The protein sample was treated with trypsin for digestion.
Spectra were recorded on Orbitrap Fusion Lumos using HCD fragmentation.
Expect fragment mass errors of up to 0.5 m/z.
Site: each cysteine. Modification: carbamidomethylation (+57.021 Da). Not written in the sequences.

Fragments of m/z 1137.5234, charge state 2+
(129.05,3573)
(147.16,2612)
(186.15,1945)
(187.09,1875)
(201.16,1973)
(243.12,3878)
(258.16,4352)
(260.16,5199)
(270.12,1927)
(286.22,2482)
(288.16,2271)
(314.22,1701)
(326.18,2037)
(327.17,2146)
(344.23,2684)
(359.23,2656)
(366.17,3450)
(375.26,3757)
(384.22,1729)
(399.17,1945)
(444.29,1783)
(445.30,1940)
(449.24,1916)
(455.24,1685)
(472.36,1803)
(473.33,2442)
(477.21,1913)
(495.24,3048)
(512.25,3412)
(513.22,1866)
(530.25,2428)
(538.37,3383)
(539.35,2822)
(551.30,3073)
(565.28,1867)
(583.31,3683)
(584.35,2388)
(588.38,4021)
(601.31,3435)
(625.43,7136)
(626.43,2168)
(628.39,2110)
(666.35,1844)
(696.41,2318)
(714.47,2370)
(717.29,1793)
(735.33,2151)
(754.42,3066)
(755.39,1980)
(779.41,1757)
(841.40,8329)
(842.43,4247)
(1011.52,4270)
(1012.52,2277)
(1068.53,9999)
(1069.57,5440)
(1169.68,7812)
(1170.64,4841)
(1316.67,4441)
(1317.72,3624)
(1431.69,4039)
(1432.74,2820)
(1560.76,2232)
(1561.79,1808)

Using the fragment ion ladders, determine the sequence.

Charge 2+ and m/z 1137.5234 put the neutral mass of the precursor at 2273.032 Da.

y ladder (C-terminus first), start = water + proton (19.018):
y1 147.16: +128.14 = K/Q
y2 260.16: +113.00 = L/I
y3 375.26: +115.10 = D
y4 538.37: +163.11 = Y
y5 625.43: +87.06 = S
y6 754.42: +128.99 = E
y7 841.40: +86.98 = S
y9 1011.52: +170.12 = a gap that could be A + V, or G + L/I
y10 1068.53: +57.01 = G
y11 1169.68: +101.15 = T
y12 1316.67: +146.99 = F
y13 1431.69: +115.02 = D
y14 1560.76: +129.07 = E
Remaining mass between the last y ion and MH+: 713.28 = a gap (residues unknown)

b series, reading in from the N-terminus, initial value a proton (1.007):
b ion 243.12: +242.11 = a gap that could be E + L/I, or K/Q + N
b ion 344.23: +101.11 = T
b ion 530.25: +186.02 = a gap that could be W, or A + D, or E + G, or S + V
b ion 601.31: +71.06 = A
b ion 714.47: +113.16 = L/I

Result: (242.11 Da)T(186.02 Da)ALEDFTG(170.12 Da)SESYDL(K/Q), incomplete where a mass is shown. Mass does not tell L from I, so L stands for either.

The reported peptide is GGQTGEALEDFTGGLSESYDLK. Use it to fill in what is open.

242.11 = GGQ (calculated 242.102)
186.02 = GE (calculated 186.064)
170.12 = GL (calculated 170.106)
Total: 2273.034 Da calculated, 2273.032 Da from the precursor.

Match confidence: 0.99
Peaks accounted for: y1-H2O at 129.05 | y1 at 147.16 | b3 at 243.12 | y2 at 260.16 | b4-H2O at 326.18 | b4-NH3 at 327.17 | b4 at 344.23 | y3 at 375.26 | b5-NH3 at 384.22 | b6-H2O at 512.25 | b6 at 530.25 | y4 at 538.37 | b7-H2O at 583.31 | b7 at 601.31 | y5 at 625.43 | y5+i at 626.43 | b8-H2O at 696.41 | b8 at 714.47 | y6 at 754.42 | y7 at 841.40 | y7+i at 842.43 | y9 at 1011.52 | y9+i at 1012.52 | y10 at 1068.53 | y10+i at 1069.57 | y11 at 1169.68 | y11+i at 1170.64 | y12 at 1316.67 | y12+i at 1317.72 | y13 at 1431.69 | y13+i at 1432.74 | y14 at 1560.76 | y14+i at 1561.79